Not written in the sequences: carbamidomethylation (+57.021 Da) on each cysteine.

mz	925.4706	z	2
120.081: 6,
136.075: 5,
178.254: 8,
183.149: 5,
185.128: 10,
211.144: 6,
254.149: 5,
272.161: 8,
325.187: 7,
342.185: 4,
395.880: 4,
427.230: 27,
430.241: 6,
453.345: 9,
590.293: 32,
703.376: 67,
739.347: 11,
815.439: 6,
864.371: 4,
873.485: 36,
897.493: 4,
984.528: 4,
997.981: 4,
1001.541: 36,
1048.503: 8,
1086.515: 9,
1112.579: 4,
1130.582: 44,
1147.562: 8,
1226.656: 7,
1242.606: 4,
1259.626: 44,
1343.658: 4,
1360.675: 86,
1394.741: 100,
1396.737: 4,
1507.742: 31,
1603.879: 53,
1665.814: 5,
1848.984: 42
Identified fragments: y3 = 427.23, y4 = 590.29, y5 = 703.38, y7 = 873.49, y8 = 1001.54, y9 = 1130.58, y10 = 1259.63, y11 = 1360.68, y12 = 1507.74, b2 = 185.13, b3 = 272.16, b10 = 1048.50, b11 = 1147.56, b15 = 1665.81, y9-H2O = 1112.58, y10-NH3 = 1242.61, y11-NH3 = 1343.66, b3-H2O = 254.15, b4-H2O = 325.19, imm(F) = 120.08, imm(Y) = 136.08
Best hit: LASAFTEEQAVLYNQR[+10.0083] (prob. 99%)
Modifications: a heavy SILAC label on R16
Chemical formula: C75[13C]6H126N18[15N]4O27
Mass error: +1.1 ppm
Share of listed intensity explained: 62%
Bond coverage: 13 of 15
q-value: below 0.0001
Source protein: Signal recognition particle subunit SRP68 (SRP68, Q9UHB9)
Residues: 221-236
Protein's organism: Homo sapiens
Precursor neutral mass: 1848.927 Da
Residues the ladder does not order: L1-A2, N14-Q15

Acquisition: The specimen is from Homo sapiens. The proteins underwent trypsin digestion. The mass spectrometer used for acquisition was Orbitrap Fusion Lumos. The software merged each recognised isotope cluster into one peak at charge 1.